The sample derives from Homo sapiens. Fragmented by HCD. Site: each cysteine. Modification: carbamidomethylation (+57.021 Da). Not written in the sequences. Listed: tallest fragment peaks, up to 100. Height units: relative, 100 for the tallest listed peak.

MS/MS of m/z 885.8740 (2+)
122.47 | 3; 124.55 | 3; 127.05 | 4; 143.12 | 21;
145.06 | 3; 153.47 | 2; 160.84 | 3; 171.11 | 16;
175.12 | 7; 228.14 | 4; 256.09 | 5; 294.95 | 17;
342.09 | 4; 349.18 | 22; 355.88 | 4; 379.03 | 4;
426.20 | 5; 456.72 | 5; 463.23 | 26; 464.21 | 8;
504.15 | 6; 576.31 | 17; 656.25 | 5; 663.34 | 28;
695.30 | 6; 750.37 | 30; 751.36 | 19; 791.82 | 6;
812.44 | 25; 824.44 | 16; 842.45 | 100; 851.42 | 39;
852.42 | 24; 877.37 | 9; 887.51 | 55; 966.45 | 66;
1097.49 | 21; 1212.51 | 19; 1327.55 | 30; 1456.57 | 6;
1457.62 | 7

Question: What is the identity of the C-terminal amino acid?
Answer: It is arginine (R).

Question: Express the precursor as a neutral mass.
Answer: (m/z − 1.00728) × 2 = 1769.733 Da.

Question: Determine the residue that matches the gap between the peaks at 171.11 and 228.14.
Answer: The residue mass of glycine (G) is 57.02, which matches the gap of 57.03.

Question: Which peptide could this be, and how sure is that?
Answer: GLGSEDDMDTSSLNSSR
Conf.: fairly confident, 90%
Also possible: -

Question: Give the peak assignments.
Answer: 966.45 = y9+ | 851.42 = y8+ | 750.37 = y7+ | 1327.55 = y12+ | 663.34 = y6+ | 463.23 = y4+ | 349.18 = y3+ | 143.12 = a2+ | 1097.49 = y10+ | 1212.51 = y11+ | 576.31 = y5+ | 171.11 = b2+ | 877.37 = prec-NH3++ | 175.12 = y1+ | 1456.57 = y13+ | 791.82 = y15-H2O++ | 656.25 = b7-H2O+ | 426.20 = b5-H2O+ | 228.14 = b3+ | 127.05 = GS-H2O internal | 145.06 = GS internal

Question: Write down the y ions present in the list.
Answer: y1, y3, y4, y5, y6, y7, y8, y9, y10, y11, y12 and y13.